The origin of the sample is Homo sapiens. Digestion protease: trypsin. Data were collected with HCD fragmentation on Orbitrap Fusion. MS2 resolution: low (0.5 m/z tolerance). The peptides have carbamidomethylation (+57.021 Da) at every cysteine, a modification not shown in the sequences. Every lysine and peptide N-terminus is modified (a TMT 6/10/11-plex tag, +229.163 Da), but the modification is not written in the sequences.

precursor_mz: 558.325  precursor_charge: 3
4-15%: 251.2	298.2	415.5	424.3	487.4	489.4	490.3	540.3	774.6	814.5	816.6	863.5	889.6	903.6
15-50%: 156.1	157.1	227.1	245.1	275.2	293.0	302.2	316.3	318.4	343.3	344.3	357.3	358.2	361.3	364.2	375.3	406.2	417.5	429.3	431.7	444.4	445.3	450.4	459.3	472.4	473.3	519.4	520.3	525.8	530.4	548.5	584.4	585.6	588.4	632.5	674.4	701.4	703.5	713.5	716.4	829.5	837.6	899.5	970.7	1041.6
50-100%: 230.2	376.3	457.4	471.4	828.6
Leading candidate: QILEDAAALIIHH
Conf.: firm
Elemental formula: C73[13C]4H126N19[15N]O21
Calculated monoisotopic mass: 1671.9511 Da
Explained intensity: 42%
Source protein: Paired amphipathic helix protein Sin3a (SIN3A, Q96ST3)
Residues: 785-797
Neutral mass: 1671.953 Da
Order not fixed by the main ion series: I11-H12
Peak annotations:
156.1  y1+
406.2  y3+
519.4  y4+
632.5  y5+
703.5  y6+
774.6  y7+
364.2  y10+++
358.2  b1+
471.4  b2+
584.4  b3+
713.5  b4+
828.6  b5+
899.5  b6+
450.4  b6++
970.7  b7+
1041.6  b8+
275.2  y2-H2O+
472.4  b2+ M+1
585.6  b3+ M+1
829.5  b5+ M+1